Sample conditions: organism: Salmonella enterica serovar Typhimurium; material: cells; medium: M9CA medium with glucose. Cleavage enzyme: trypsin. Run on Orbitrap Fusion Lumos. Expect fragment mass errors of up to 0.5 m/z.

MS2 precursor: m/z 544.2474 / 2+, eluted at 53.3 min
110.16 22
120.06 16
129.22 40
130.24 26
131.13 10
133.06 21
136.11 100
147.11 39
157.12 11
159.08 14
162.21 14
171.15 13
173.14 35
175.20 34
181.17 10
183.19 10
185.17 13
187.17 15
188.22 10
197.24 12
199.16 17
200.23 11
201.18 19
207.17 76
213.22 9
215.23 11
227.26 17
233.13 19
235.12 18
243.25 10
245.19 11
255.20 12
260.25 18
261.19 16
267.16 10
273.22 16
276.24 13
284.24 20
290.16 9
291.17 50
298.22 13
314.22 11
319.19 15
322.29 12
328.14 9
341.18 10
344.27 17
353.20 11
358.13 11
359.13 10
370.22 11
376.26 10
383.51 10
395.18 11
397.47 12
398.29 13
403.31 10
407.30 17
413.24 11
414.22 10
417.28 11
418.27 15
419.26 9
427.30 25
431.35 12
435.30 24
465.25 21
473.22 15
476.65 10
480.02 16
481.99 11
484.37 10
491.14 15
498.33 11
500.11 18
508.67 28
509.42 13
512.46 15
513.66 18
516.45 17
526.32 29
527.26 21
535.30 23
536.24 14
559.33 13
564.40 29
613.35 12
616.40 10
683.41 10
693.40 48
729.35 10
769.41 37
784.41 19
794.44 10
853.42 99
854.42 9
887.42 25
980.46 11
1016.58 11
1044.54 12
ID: AYC[+57.0215]EELFR (0.99)
Chemical formula: C48H70N12O15S; Calculated mass: 1086.4804 Da; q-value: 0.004; Order not shown by the fragments: none
Matched peaks:
175.20  y1
322.29  y2
435.30  y3
564.40  y4
693.40  y5
853.42  y6
1016.58  y7
235.12  b2
395.18  b3
157.12  y1-H2O
417.28  y3-H2O
207.17  a2
418.27  y3-NH3 or y6-H2O++
535.30  parent-H2O++
120.06  imm. F
136.11  imm. Y
854.42  y6 13C